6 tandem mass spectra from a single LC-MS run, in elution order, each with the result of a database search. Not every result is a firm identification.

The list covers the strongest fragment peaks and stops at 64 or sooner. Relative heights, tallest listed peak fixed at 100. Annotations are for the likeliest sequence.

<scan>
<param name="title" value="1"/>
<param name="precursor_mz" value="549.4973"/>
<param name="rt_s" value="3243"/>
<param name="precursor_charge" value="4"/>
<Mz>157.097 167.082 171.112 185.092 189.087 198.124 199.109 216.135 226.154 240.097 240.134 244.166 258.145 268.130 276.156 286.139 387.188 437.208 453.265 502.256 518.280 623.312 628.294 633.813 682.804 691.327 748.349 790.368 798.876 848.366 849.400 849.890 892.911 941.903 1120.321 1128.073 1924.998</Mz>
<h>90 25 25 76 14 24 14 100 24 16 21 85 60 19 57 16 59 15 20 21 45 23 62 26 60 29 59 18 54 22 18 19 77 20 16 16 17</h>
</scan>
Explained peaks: 157.097 is b3++ | 167.082 is int SP-H2O | 185.092 is int SP | 189.087 is int ST | 198.124 is b2-H2O | 199.109 is b2-NH3 | 216.135 is b2 | 258.145 is y2-H2O | 268.130 is int PST-H2O | 276.156 is y2 | 286.139 is int PST | 387.188 is y3-H2O | 518.280 is y4 | 633.813 is y12-H3PO4++ | 682.804 is y12++ | 691.327 is y13-H3PO4++ | 748.349 is y14-H3PO4++ | 790.368 is b16-H3PO4++ | 798.876 is y15-H3PO4++ | 849.400 is y16-H3PO4++ | 892.911 is y17-H3PO4++ | 941.903 is y17++
Rank 1: KSPSTTNDSGRGS[Phospho]QGHLEEK, probability 0.65; alternatively KSPSTTNDS[Phospho]GRGSQGHLEEK, probability 0.25
Positional isomers that this scan does not fully resolve.

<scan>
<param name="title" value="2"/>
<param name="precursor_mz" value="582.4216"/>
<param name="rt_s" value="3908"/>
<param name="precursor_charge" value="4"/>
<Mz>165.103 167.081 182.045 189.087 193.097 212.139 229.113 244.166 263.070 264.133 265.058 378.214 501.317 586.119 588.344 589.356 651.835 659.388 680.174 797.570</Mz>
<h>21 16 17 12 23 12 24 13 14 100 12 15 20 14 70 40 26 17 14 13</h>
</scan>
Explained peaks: -
Rank 1: unknown

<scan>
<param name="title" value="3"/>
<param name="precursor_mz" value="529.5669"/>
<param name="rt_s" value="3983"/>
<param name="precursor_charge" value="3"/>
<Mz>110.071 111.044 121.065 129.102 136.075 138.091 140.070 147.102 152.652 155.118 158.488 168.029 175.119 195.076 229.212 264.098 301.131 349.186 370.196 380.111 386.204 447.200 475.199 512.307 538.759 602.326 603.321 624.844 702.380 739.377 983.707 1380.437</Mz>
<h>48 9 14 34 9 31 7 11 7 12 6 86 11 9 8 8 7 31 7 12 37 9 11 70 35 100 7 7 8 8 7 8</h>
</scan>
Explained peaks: 110.071 is H immonium | 136.075 is Y immonium | 175.119 is y1 | 370.196 is y6++ | 538.759 is y9++ | 602.326 is y5 | 739.377 is y6
Rank 1: ETS[Phospho]ISSYHPTTQR, probability 0.50; alternatively ET[Phospho]SISSYHPTTQR, probability 0.30
Positional isomers that this scan does not fully resolve.

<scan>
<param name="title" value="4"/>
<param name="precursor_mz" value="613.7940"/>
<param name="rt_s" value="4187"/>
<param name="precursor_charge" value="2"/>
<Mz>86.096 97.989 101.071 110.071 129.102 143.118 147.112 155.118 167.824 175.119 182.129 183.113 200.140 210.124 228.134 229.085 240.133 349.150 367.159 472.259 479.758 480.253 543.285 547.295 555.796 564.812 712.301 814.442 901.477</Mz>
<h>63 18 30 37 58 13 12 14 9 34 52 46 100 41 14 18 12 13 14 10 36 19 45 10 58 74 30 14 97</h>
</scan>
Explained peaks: -
Rank 1: no reliable match

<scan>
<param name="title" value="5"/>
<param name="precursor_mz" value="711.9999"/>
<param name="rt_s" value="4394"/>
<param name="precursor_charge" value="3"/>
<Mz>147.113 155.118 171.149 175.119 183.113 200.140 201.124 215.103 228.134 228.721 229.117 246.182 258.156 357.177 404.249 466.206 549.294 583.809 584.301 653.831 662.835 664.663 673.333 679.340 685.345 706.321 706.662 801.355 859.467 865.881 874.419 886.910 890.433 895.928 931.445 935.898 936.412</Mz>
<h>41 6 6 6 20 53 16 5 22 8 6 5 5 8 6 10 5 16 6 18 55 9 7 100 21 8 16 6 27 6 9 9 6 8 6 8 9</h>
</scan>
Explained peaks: -
Rank 1: no confident match

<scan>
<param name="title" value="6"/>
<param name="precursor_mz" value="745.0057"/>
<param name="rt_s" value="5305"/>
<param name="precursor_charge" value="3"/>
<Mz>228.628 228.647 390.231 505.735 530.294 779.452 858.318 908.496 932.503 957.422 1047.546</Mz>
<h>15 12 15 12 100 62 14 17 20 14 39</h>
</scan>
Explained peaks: 530.294 is y5 | 858.318 is b7 | 932.503 is y9 | 1047.546 is y10
Rank 1: ANSRS[Phospho]FDAGSLDTSTLPTGQK, probability 0.30; alternatively ANS[Phospho]RSFDAGSLDTSTLPTGQK, probability 0.30
Positional isomers that this scan does not fully resolve.

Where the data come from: Sample source (organism): Caenorhabditis elegans. The sample: material: whole animals, neuronal proteins labelled by TurboID; genotype: pan-neuronal pkc-1(A160E) gain of function; pan-neuronal TurboID; time: young adult; extract: streptavidin-enriched proteins, phosphopeptides. The peptides result from digestion with trypsin. These are HCD spectra acquired on Q Exactive HF.